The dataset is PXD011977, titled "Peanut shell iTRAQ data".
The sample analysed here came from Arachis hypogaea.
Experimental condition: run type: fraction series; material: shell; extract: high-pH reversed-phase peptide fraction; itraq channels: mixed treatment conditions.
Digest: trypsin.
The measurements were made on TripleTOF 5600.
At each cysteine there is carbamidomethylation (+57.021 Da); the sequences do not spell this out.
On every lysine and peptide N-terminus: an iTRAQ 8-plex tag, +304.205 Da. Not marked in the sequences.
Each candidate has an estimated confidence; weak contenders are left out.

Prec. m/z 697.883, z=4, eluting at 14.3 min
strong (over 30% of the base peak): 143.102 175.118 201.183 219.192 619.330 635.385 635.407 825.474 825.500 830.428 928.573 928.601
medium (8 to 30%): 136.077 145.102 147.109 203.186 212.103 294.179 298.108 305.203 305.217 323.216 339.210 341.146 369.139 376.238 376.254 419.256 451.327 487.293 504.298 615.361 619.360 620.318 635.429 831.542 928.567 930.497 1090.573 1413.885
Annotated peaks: 175.118 [y1], 487.293 [y5], 615.361 [y6], 825.500 [y8], 1413.885 [y11], 930.497 [y15^2+], 376.254 [b1], 504.298 [b3], 619.330 [b4], 830.428 [b6], 341.146 [GADP internal]
Candidates, best first:
1. AGADPNVSDEDGVKPIQVAAAR, probability 0.90
Modifications: only the fixed ones | Backbone bonds with an ion: 10 of 21 | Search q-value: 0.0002 | Protein: Serine/threonine-protein kinase BSK1-like TPR repeats domain-containing protein (Ahy_A06g027528, A0A445CNZ8) | Protein positions: 241-262 | Organism: Arachis hypogaea